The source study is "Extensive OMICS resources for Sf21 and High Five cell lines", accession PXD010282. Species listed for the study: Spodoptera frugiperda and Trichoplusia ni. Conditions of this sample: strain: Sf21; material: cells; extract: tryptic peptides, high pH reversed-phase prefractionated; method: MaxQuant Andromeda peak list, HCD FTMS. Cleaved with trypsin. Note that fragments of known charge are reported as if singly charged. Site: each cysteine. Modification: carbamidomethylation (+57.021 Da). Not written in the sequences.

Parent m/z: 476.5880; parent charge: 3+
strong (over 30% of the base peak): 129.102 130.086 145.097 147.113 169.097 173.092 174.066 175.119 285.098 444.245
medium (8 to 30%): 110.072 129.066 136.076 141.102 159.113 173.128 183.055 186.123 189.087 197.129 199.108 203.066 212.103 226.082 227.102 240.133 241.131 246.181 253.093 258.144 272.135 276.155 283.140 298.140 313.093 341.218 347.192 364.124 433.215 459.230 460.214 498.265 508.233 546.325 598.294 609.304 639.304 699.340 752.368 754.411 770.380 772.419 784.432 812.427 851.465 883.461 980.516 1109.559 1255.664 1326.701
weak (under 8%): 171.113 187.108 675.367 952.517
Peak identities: 147.113: y1 +K | 276.155: y2 +E | 347.192: y3 +A | 444.245: y4 +P | 1255.664: y11 | 1326.701: y12 +A | 173.092: b2 +TA | 770.380: b7 | 129.102: y1-18 | 130.086: y1-17 | 258.144: y2-18 | 752.368: b7-18 | 145.097: a2 | 298.140: PAE internal
Best hit: TATRPQDTLPAEK
Conf.: 99%
Mods: none | Formula: C60H102N18O22 | Cleavages seen: 7 of 12 | Neutral mass: 1426.742 Da